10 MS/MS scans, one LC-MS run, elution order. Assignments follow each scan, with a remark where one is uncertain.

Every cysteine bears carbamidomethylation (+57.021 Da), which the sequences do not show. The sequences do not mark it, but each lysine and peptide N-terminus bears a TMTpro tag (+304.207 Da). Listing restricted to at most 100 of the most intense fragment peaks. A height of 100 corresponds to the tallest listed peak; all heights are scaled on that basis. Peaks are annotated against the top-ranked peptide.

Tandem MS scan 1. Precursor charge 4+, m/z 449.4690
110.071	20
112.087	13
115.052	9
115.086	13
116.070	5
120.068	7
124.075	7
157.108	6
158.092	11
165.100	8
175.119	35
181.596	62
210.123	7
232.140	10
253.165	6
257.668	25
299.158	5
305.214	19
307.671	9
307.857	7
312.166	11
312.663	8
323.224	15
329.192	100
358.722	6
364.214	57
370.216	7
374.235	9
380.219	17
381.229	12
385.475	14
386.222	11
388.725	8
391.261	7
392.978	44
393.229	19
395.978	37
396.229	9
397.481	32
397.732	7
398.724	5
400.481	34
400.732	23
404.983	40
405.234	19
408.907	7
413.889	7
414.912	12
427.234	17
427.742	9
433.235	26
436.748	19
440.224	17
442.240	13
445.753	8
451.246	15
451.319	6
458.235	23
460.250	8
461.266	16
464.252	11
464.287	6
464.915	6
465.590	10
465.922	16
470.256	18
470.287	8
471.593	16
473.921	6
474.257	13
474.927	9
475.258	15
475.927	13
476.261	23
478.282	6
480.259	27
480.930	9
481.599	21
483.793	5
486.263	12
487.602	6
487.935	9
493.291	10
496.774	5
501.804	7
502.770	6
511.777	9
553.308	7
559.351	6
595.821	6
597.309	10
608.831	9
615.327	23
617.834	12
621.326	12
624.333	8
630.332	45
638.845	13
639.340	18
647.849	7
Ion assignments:
ion	m/z
y(1)	175.12
y(2)	232.14
y(3)	329.19
y(3)^2	165.10
y(4)	458.24
y(5)^2	307.67
y(6)^2	364.21
y(1)-18	157.11
y(1)-17	158.09
y(3)-17	312.17
y(4)-18	440.22
y(5)-17	597.31
y(5)-17^2	299.16
y(7)-98^2	398.72
y(8)-98^2	442.24
b(2)-98	461.27
b(4)-98^2	358.72
R-17 immonium	112.09
intact tag	305.21
Best match: S[Phospho]SVRSS[Phospho]LREPGR, toss-up, 55%; or SS[Phospho]VRSS[Phospho]LREPGR, long shot, 30%; or S[Phospho]SVRS[Phospho]SLREPGR, long shot, 10%

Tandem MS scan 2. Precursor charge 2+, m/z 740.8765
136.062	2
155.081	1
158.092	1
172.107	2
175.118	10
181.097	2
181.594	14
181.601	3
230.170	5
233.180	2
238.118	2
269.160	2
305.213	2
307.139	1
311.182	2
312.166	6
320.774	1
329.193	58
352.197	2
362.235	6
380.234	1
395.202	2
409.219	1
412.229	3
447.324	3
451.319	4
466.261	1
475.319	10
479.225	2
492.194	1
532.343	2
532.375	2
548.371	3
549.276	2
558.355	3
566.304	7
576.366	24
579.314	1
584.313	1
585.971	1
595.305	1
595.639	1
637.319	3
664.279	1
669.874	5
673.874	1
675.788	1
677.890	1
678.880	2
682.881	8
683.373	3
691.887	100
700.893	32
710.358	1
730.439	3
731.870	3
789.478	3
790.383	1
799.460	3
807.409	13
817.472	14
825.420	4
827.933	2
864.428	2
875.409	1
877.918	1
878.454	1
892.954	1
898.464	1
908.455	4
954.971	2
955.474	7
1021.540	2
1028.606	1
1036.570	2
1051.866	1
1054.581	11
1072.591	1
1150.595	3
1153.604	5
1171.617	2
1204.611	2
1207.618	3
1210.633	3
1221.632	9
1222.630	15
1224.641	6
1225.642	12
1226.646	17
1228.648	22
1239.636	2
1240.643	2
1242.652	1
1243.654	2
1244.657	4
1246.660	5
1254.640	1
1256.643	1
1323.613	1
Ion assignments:
ion	m/z
y(1)	175.12
y(3)	329.19
y(6)	664.28
b(1)	362.24
b(2)	475.32
b(3)	576.37
b(5)	730.44
b(6)	817.47
y(1)-17	158.09
y(3)-18	311.18
y(3)-17	312.17
y(4)-98	412.23
y(4)-18	492.19
y(6)-98	566.30
y(8)-98	710.36
y(9)-98	807.41
y(10)-98	908.46
y(11)-98	1021.54
b(3)-18	558.36
b(6)-18	799.46
b(9)-98	1054.58
a(2)	447.32
a(3)	548.37
a(6)	789.48
prec-98^2	691.89
prec-18^2	731.87
int. PG	155.08
intact tag	305.21
Best match: GLTPGSPGT[Phospho]PGR, near certain, 99%
Matched intensity: 53%; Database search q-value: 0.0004

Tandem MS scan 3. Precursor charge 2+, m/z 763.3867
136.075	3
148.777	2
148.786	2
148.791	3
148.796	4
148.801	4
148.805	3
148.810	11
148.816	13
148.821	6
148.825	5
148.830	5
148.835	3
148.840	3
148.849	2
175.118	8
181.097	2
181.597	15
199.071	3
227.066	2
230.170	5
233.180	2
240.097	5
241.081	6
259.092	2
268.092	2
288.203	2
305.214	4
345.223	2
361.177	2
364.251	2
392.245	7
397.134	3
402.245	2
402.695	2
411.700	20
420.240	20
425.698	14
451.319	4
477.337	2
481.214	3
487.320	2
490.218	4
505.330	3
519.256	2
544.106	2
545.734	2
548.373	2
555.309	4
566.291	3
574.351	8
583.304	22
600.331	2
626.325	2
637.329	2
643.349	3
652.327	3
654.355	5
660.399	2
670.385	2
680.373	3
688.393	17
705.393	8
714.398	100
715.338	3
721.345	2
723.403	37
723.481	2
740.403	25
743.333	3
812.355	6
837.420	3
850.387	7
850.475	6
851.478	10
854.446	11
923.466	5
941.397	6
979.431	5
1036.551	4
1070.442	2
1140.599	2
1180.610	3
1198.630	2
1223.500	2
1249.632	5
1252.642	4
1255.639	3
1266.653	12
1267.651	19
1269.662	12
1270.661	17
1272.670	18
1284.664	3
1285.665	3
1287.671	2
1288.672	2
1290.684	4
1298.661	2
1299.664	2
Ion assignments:
ion	m/z
y(1)	175.12
y(2)	288.20
y(3)	402.25
y(6)	643.35
y(7)	740.40
y(8)	854.45
b(1)	392.25
b(2)	505.33
y(6)-17	626.33
y(8)-17	837.42
y(9)-98	923.47
y(10)-98	1036.55
b(2)-18	487.32
b(3)-98	574.35
b(4)-98	688.39
b(9)-98	1140.60
a(1)	364.25
a(2)	477.34
prec-98^2	714.40
int. PPGSNL	566.29
intact tag	305.21
Best match: SIS[Phospho]NPPGSNLR, near certain, 99%
Matched intensity: 32%; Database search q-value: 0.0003

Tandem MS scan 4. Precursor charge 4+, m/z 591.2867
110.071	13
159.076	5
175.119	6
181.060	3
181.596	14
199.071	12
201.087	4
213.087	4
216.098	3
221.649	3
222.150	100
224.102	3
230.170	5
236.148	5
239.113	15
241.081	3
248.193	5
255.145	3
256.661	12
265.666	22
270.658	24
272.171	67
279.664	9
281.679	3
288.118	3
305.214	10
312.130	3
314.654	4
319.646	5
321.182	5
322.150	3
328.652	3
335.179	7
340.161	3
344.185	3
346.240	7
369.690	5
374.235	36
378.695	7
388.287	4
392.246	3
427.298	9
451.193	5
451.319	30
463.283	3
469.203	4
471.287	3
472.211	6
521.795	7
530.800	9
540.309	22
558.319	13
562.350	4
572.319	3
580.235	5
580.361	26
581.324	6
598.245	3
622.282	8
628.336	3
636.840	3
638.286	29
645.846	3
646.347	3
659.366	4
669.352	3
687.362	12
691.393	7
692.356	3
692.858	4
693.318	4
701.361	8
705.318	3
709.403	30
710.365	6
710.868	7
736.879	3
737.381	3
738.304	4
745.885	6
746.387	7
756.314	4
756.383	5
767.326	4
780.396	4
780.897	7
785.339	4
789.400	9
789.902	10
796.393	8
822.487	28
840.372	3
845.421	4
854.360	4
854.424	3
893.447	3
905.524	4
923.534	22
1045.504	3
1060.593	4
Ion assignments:
ion	m/z
y(1)	451.32
y(2)	580.36
y(3)	709.40
y(4)	822.49
y(5)	923.53
y(6)	1060.59
y(6)^2	530.80
y(7)^2	581.32
y(8)^2	645.85
y(9)^2	710.37
y(10)^2	745.89
y(11)^2	789.40
b(1)	472.21
b(4)	785.34
y(2)-18	562.35
y(2)-18^2	281.68
y(3)-18	691.39
y(5)-18	905.52
y(6)-18^2	521.80
y(7)-18^2	572.32
y(8)-18^2	636.84
y(9)-18^2	701.36
y(10)-18^2	736.88
y(11)-18^2	780.40
b(2)-98	471.29
b(3)-98	558.32
b(3)-18	638.29
b(4)-98	687.36
b(4)-18	767.33
b(5)-18	854.36
int. ESA	288.12
int. THT-18	322.15
int. THT	340.16
int. ETHT	469.20
H immonium	110.07
intact tag	305.21
y(8)^2 M+1	646.35
y(9)^2 M+1	710.87
y(10)-18^2 M+1	737.38
y(10)^2 M+1	746.39
y(11)-18^2 M+1	780.90
y(11)^2 M+1	789.90
Best match: S[Phospho]PSESAEETHTLEEK, near certain, 99%
Matched intensity: 41%; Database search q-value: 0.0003

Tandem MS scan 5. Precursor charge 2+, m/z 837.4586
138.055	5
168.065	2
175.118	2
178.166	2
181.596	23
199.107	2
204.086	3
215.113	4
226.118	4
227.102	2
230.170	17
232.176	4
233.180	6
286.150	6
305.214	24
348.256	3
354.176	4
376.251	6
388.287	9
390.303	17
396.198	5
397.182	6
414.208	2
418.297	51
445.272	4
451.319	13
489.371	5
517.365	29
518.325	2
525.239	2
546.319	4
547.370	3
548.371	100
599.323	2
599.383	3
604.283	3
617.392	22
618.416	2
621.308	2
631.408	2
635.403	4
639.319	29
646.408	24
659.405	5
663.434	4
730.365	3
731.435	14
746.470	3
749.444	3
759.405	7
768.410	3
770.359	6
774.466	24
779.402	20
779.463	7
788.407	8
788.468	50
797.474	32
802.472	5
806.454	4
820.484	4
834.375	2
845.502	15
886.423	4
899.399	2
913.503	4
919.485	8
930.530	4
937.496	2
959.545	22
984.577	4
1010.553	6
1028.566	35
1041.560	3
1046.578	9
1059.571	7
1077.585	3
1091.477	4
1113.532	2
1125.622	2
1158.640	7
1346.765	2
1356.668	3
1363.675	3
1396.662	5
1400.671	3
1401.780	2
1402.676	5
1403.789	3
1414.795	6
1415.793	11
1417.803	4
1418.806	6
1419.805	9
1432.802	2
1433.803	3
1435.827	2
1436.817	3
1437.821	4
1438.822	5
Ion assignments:
ion	m/z
y(1)	451.32
y(2)	548.37
b(1)	418.30
b(2)	517.37
b(3)	646.41
b(4)	774.47
b(5)	845.50
b(6)	959.55
y(3)-98	617.39
y(4)-98	731.44
y(5)-98	802.47
y(6)-98	930.53
y(7)-98	1059.57
y(8)-98	1158.64
b(7)-98	1028.57
b(8)-98	1125.62
a(1)	390.30
a(2)	489.37
a(3)	618.42
a(4)	746.47
prec-98^2	788.47
intact tag	305.21
Best match: LVEQANS[Phospho]PK, near certain, 99%
Matched intensity: 53%; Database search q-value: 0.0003

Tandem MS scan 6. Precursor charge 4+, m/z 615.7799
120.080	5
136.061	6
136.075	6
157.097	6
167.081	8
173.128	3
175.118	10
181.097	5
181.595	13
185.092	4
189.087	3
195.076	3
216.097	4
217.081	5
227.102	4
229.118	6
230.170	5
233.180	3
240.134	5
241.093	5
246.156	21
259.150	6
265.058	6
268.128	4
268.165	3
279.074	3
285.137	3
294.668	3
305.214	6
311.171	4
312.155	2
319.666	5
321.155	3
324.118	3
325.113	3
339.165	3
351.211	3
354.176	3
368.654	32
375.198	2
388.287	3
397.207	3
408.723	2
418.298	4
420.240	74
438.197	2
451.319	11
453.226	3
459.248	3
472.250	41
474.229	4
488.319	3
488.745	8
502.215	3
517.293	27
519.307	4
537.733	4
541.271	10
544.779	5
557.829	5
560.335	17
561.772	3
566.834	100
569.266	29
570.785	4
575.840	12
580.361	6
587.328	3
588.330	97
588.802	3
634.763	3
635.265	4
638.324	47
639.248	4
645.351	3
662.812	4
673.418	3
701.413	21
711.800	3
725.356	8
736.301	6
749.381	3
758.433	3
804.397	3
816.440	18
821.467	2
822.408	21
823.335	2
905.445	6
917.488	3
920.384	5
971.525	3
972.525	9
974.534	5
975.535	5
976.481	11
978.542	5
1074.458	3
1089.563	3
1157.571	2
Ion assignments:
ion	m/z
y(1)	175.12
y(2)	246.16
y(3)	375.20
y(4)	472.25
y(5)	639.25
y(6)	736.30
y(6)^2	368.65
y(7)	823.34
y(8)	920.38
b(1)	420.24
b(2)	517.29
b(3)	588.33
b(4)	701.41
b(5)	816.44
b(6)	917.49
y(5)-98	541.27
y(6)-98	638.32
y(6)-98^2	319.67
y(7)-98	725.36
y(8)-98	822.41
y(9)-98^2	502.22
y(10)-98	1074.46
y(10)-98^2	537.73
b(9)-18	1157.57
a(3)	560.34
a(4)	673.42
int. PS-28	157.10
int. PS-18	167.08
int. PS	185.09
int. DT-28	189.09
int. TN	216.10
int. DT	217.08
int. PE	227.10
int. LD	229.12
int. PS[Phospho]	265.06
int. T[Phospho]P	279.07
int. PALD	397.21
intact tag	305.21
Best match: DPALDTNGSLAT[Phospho]PSPS[Phospho]PEAR, near certain, 99%
Matched intensity: 58%

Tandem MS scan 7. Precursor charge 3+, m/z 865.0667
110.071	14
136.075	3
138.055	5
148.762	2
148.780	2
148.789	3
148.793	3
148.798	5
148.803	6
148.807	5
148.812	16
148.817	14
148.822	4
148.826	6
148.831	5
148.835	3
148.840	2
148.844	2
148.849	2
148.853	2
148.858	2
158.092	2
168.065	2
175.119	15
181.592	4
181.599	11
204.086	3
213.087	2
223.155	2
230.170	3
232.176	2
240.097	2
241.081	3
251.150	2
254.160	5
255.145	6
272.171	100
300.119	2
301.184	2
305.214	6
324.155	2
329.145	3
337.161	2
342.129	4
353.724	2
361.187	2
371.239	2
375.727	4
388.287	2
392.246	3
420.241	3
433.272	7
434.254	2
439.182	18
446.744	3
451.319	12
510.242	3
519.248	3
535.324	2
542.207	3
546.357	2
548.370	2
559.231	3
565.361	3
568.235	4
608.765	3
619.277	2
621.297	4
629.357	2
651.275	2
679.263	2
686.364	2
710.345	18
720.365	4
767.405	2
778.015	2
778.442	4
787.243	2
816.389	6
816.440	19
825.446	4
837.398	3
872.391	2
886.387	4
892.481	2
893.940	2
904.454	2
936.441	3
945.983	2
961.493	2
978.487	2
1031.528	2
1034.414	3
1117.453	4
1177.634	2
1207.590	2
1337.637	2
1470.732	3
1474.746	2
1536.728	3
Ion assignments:
ion	m/z
y(1)	175.12
y(2)	272.17
y(6)	710.35
y(9)	1031.53
b(1)	392.25
b(6)	1034.41
y(1)-17	158.09
y(2)-18	254.16
y(2)-17	255.15
b(3)-98	621.30
b(4)-98	720.37
b(6)-98	936.44
b(7)-18	1117.45
b(9)-98	1207.59
int. PPE	324.16
int. AEQ	329.15
int. QAH	337.16
int. PED	342.13
int. PPED	439.18
H immonium	110.07
intact tag	305.21
Best match: SCS[Phospho]VTDTVAEQAHLPPEDPR, likely, 75%; or SCSVT[Phospho]DTVAEQAHLPPEDPR, long shot, 10%

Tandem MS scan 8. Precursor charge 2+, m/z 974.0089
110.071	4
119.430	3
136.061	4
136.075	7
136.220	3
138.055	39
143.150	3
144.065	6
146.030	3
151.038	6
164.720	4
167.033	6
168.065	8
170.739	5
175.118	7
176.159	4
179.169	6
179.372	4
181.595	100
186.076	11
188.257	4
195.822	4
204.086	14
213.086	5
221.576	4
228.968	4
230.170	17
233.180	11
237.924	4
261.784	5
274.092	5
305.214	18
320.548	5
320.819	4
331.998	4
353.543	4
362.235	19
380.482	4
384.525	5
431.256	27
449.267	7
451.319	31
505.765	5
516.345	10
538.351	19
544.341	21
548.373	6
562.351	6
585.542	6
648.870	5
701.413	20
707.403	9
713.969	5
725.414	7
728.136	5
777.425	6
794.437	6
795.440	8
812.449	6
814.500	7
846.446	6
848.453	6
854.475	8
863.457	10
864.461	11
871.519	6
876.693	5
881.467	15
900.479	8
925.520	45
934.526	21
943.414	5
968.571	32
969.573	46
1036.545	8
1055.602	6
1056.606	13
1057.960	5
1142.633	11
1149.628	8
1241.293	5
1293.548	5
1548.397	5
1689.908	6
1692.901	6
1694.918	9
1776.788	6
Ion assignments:
ion	m/z
y(1)	451.32
y(2)	538.35
y(3)	701.41
y(4)	814.50
y(5)	871.52
y(6)	968.57
b(1)	362.24
b(2)	449.27
b(3)	562.35
b(4)	725.41
b(5)	812.45
b(2)-18	431.26
b(3)-18	544.34
b(4)-18	707.40
b(5)-18	794.44
b(6)-98	881.47
Y immonium	136.08
intact tag	305.21
Best match: GSIYSS[Phospho]PGLYSK, toss-up, 50%; or GSIYS[Phospho]SPGLYSK, toss-up, 45%

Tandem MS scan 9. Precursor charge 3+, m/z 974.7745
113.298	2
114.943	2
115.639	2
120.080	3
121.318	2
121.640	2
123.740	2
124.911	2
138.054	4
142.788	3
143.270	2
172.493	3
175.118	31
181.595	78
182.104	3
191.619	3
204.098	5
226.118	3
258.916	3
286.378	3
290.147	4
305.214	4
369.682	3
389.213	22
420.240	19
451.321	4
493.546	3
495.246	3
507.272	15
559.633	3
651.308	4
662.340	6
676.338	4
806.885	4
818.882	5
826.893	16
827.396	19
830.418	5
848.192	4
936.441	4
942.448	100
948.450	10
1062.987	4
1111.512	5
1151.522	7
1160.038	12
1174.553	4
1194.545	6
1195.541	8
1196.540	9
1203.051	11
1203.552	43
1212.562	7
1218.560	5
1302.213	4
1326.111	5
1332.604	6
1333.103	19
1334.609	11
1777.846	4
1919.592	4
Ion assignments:
ion	m/z
y(1)	175.12
y(2)	290.15
y(3)	389.21
y(5)	651.31
y(10)	1195.54
y(14)^2	826.89
b(1)	420.24
b(2)	507.27
b(5)	830.42
y(11)-17	1334.61
y(21)-98^2	1203.05
b(19)-98^2	1218.56
F immonium	120.08
intact tag	305.21
y(14)^2 M+1	827.40
y(10) M+1	1196.54
Best match: DSPPECLS[Phospho]PFGRPTMSQFDVDR, very likely, 90%
Matched intensity: 32%; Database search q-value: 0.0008

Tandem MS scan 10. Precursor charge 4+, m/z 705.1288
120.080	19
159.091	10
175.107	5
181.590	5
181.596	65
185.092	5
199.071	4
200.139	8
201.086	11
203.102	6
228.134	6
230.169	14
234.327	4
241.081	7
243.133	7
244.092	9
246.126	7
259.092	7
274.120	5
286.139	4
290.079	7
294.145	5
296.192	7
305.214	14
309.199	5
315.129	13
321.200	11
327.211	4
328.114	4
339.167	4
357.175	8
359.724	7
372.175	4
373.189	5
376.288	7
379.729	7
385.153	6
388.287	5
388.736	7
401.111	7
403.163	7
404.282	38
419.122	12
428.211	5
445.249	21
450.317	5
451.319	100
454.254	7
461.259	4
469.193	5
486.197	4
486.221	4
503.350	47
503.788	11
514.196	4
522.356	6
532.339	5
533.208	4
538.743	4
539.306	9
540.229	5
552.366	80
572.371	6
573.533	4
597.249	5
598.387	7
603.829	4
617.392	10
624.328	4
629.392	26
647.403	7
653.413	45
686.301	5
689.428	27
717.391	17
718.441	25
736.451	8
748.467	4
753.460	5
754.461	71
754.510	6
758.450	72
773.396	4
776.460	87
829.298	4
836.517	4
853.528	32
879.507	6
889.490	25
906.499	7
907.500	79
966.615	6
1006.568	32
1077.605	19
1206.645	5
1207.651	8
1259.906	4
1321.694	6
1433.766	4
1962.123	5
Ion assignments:
ion	m/z
y(1)	451.32
y(2)	552.37
y(3)	653.41
y(3)^2	327.21
y(4)	754.46
y(5)	853.53
y(6)	966.62
b(1)	404.28
b(2)	503.35
b(3)	689.43
b(4)	776.46
b(5)	907.50
b(6)	1006.57
b(7)	1077.61
b(8)	1206.65
b(10)	1433.77
y(4)-18	736.45
b(4)-18	758.45
b(5)-18	889.49
a(1)	376.29
a(4)	748.47
a(5)	879.51
int. TT-28	175.11
int. TT-18	185.09
int. NL-28	200.14
int. AE	201.09
int. TT	203.10
int. NL	228.13
int. EE-18	241.08
int. LE	243.13
int. EN	244.09
int. EE	259.09
int. WS	274.12
int. EC	290.08
int. AEN	315.13
int. ENL-18	339.17
int. ENL	357.18
int. LEE	372.18
int. VWS	373.19
int. ECI-18	385.15
int. EEC-18	401.11
int. ECI	403.16
int. EEC	419.12
int. AENL	428.21
int. ENLE	486.22
W immonium	159.09
intact tag	305.21
Best match: VVWSMVAENLEECIVTTTK, near certain, 99%
Matched intensity: 69%; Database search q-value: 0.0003

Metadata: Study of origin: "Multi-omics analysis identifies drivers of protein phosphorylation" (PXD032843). The sample was prepared from Mus musculus. Conditions of this sample: strain: Collaborative Cross strains (mixed in multiplex); material: heart; treatment: fasted 6 hours; extract: Fe-NTA phosphopeptide enrichment; multiplexed samples: male and female mice of 58 Collaborative Cross strains plus pooled reference. The proteins underwent trypsin digestion. The spectra were recorded with HCD fragmentation.